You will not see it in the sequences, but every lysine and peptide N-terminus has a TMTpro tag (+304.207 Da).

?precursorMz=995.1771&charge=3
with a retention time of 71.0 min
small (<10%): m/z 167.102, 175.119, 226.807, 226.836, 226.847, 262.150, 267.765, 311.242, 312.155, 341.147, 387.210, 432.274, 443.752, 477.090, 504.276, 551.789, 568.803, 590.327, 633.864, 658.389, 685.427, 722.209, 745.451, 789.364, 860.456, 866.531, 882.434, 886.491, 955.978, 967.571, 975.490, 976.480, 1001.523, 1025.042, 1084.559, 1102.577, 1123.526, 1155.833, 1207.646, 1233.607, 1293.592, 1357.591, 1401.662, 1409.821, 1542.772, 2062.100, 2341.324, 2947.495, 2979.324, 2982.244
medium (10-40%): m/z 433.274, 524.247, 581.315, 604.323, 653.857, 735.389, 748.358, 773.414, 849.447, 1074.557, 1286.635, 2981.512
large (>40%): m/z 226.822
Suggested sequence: DRPTFSAGAVYIDPDVNISGTSPSGR
Confidence: highly likely
Molecular formula: C123[13C]7H204N34[15N]2O44
Precursor mass error: +2.9 ppm
Bonds covered: 10 of 25
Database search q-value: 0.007
Cleavage: one end was not made by the enzyme
Residues the ladder does not order: D1-G8, P14-D15, N17-I18, S19-G25
Peaks accounted for: 175.119 y(1) +R | 748.358 y(8) | 975.490 y(10) +NI | 1074.557 y(11) +V | 1286.635 y(13) +PD | 1401.662 y(14) +D | 568.803 b(8)^2 | 1207.646 b(9) +A | 604.323 b(9)^2 | 653.857 b(10)^2 +V | 735.389 b(11)^2 +Y | 849.447 b(13)^2 +ID | 312.155 internal-PDV

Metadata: The digesting enzyme was trypsin. Spectra from Orbitrap Fusion Lumos.